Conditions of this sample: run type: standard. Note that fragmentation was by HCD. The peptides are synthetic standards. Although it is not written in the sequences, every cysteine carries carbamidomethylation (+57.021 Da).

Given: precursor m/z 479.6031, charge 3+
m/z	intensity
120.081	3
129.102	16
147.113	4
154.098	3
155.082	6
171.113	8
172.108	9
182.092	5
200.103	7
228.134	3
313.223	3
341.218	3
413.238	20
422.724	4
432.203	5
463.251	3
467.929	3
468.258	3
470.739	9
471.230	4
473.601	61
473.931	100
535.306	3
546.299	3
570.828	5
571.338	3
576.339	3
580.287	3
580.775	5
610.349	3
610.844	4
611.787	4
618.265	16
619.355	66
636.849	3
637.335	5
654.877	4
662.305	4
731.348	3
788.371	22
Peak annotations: y1 +K at 147.113, y4 +STQ at 463.251, y5 +L at 576.339, y9^2 at 535.306, y10^2 +A at 570.828, y11^2 +P at 619.355, y11^3 at 413.238, y12^2 +A at 654.877, b2 +QA at 200.103, y1-18 at 129.102, y11-18^2 at 610.349, y11-17^2 at 610.844, b2-18 at 182.092, b8-17^2 at 422.724, b12-18^2 at 636.849, b12-17^2 at 637.335, a2 at 172.108, precursor-18^3 at 473.601, precursor-17^3 at 473.931
Likeliest peptide: QAPASRLHLSTQK
Confidence: near certain
Calculated mass: 1435.7896 Da | Precursor error: -1.5 ppm | Bonds covered: 7 of 12